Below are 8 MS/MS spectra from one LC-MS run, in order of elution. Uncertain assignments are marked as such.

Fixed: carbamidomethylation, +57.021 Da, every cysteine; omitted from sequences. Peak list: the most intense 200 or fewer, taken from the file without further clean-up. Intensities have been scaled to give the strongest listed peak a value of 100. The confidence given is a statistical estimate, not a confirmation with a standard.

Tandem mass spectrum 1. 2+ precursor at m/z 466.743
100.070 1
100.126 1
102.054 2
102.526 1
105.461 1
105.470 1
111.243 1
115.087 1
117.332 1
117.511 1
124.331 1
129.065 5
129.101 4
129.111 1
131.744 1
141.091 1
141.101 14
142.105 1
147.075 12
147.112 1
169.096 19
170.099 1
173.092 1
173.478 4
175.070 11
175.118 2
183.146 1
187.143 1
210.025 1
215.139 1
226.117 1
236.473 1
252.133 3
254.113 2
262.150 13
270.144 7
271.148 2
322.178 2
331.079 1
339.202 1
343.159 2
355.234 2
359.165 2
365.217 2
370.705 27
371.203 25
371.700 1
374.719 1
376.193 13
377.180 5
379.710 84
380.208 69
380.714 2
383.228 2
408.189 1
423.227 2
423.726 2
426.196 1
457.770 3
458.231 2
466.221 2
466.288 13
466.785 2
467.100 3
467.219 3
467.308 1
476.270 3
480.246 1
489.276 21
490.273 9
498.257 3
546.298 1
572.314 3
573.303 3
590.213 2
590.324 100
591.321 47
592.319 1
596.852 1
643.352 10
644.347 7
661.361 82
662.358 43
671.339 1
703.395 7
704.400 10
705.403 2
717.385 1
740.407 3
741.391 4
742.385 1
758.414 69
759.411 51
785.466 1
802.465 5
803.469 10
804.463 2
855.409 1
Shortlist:
#1 QSLDNLSR, probability 45%
#2 QSLDLNSR, probability 5%
Two adjacent residues could be the other way round.
Neutral mass: 931.471 Da
Annotation, assuming the first:
  175.118 y1
  262.150 y2
  426.196 b4-H2O
  458.231 parent-NH3++
  489.276 y4
  671.339 b6
  717.385 y6

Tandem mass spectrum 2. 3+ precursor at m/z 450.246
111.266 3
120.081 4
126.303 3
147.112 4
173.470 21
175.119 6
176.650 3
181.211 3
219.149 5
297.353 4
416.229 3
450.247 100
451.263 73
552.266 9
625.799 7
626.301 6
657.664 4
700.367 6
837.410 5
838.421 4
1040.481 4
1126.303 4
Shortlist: unknown
Neutral mass: 1347.716 Da

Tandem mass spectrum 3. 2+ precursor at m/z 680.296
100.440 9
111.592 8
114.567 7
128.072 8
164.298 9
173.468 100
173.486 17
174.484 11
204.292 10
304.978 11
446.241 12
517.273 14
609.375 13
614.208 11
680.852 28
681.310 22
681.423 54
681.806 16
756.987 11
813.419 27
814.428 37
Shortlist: no peptide assigned
Neutral mass: 1358.577 Da

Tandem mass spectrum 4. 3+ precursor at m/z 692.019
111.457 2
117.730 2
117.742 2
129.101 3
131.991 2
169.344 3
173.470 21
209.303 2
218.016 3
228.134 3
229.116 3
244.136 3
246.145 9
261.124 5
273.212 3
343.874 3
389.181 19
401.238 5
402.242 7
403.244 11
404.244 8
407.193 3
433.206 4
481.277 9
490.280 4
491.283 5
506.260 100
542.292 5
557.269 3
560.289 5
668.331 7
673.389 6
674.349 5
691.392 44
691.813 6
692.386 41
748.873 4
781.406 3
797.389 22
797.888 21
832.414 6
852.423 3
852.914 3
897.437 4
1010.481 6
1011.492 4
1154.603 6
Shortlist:
#1 APIAQPSAAGSINDLNAHGNR, probability 90%
Theoretical neutral mass: 2073.0352 Da; Bonds covered: 5 of 20; Species: Schizosaccharomyces japonicus; Neutral mass: 2073.035 Da; Order taken from the database: A1-Q5, S7-I12, N13-D14, N16-R21
Annotation:
  481.277 b5
  668.331 y6
  748.873 y15++
  781.406 y7
  797.389 y16++
  797.888 y16++ isotope
  852.423 y17-H2O++
  852.914 y17-NH3++
  1010.481 y9
  1011.492 y9 isotope

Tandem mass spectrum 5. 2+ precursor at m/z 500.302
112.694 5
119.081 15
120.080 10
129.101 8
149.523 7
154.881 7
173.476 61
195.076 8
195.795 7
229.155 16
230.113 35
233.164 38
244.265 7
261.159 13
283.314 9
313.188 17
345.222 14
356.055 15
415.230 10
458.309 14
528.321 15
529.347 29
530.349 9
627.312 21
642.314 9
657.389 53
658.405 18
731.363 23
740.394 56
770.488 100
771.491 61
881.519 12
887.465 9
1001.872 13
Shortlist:
#1 TQLQAIGLR, probability 80%
Neutral mass: 998.589 Da
Annotation:
  230.113 b2
  313.188 internal LQA
  345.222 y3
  458.309 y4
  529.347 y5
  530.349 y5 isotope
  770.488 y7
  771.491 y7 isotope
  881.519 y8-NH3

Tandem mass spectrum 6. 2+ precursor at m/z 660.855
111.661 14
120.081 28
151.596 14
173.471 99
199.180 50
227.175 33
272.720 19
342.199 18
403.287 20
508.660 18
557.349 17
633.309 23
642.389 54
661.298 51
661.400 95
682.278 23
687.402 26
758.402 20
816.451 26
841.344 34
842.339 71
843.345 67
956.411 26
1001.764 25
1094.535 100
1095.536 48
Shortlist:
#1 IIDYEEGLAVAK, probability 85%
Theoretical neutral mass: 1319.6973 Da; Bonds covered: 4 of 11; Species: Schizosaccharomyces japonicus; Neutral mass: 1319.695 Da; Order taken from the database: E6-K12
Annotation:
  199.180 a2
  227.175 b2
  342.199 b3
  687.402 y7
  816.451 y8
  1094.535 y10
  1095.536 y10 isotope

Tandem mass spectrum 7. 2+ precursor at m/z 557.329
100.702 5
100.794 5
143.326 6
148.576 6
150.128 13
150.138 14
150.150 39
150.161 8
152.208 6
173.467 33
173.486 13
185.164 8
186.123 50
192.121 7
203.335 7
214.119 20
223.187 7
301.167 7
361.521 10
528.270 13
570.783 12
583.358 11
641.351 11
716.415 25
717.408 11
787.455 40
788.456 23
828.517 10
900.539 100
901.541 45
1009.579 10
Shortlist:
#1 NVLADVELIK, probability 75%
Neutral mass: 1112.643 Da
Annotation:
  186.123 a2
  214.119 b2
  716.415 y6
  787.455 y7
  788.456 y7 isotope
  900.539 y8
  901.541 y8 isotope

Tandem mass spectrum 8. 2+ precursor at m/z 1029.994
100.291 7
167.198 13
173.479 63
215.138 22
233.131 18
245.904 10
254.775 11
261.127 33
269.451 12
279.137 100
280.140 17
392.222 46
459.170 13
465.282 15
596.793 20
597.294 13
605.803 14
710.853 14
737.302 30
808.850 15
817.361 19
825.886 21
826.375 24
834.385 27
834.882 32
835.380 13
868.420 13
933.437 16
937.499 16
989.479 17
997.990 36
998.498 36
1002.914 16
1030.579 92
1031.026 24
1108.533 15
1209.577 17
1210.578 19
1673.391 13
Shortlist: no peptide assigned
Neutral mass: 2057.973 Da

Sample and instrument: Species sampled: Schizosaccharomyces japonicus. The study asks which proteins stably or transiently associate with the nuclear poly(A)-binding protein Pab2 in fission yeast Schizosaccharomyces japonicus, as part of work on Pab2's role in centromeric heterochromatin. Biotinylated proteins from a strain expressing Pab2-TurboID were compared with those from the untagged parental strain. Experimental condition: material: vegetative cells; genotype: Pab2-TurboID fusion; treatment: bait: Pab2-TurboID proximity labeling; extract: streptavidin enrichment of biotinylated proteins. The peptides result from digestion with trypsin. The instrument was Orbitrap Fusion, and the fragmentation method was HCD.